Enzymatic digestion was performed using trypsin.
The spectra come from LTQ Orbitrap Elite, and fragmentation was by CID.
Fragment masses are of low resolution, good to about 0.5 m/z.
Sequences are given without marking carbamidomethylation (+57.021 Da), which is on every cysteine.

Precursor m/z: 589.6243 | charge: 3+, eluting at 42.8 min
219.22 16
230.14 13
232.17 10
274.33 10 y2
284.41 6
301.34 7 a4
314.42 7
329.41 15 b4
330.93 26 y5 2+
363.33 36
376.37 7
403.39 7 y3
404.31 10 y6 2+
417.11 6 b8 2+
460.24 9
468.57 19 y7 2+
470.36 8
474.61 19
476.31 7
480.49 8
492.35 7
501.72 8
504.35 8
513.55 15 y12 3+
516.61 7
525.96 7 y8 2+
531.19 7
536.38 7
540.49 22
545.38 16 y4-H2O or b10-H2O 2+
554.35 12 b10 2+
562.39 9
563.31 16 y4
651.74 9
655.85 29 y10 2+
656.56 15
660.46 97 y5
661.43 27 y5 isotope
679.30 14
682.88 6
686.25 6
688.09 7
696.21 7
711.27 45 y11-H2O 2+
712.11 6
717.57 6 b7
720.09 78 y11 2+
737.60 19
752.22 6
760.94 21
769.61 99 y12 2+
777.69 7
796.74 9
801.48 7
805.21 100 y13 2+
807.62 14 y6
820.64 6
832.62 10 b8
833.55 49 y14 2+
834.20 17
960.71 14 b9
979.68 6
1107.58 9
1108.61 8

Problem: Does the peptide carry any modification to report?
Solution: Yes. To be listed: oxidation on M6.

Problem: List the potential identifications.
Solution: TGAVQM[Oxidation]LDKFPCEVR
Probability: 99%
Close rivals: none in contention